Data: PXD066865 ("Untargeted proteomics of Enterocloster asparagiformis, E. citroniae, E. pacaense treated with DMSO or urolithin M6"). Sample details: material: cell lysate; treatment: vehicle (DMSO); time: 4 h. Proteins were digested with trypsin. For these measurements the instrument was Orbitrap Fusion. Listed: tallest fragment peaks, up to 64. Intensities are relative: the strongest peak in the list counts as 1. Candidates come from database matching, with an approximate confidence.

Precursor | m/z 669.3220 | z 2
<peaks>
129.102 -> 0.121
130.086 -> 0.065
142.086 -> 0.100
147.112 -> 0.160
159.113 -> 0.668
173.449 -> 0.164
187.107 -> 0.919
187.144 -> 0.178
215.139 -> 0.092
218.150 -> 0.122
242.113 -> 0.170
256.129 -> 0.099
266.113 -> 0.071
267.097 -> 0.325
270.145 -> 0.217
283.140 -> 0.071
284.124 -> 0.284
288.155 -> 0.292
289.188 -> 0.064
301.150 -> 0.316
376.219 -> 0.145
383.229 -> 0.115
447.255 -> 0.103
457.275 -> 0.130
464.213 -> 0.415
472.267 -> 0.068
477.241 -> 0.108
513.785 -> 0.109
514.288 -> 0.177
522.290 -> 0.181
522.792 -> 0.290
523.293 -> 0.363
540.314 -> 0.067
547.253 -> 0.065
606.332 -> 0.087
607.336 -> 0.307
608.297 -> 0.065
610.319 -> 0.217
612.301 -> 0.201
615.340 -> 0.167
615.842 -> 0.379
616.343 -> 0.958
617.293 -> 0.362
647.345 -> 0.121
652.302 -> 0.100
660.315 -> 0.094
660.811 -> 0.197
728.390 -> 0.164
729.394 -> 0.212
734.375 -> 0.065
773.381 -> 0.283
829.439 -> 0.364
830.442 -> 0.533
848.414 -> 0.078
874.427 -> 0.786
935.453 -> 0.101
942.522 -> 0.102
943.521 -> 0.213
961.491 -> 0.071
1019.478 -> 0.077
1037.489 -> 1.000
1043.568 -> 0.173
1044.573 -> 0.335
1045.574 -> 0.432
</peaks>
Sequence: NK[Carboxymethyl]YTYYASAAK (medium)
Peak assignments: y1-H2O+ at 129.102; y1-NH3+ at 130.086; y1+ at 147.112; y2+ at 218.150; b2-H2O+ at 283.140; b2-NH3+ at 284.124; y3+ at 289.188; b2+ at 301.150; y4+ at 376.219; y5+ at 447.255; b3+ at 464.213; b4-H2O+ at 547.253; y6+ at 610.319; y10++ at 612.301; precursor-H2O++ at 660.315; precursor-NH3++ at 660.811; y7+ at 773.381; y8+ at 874.427; y9-H2O+ at 1019.478; y9+ at 1037.489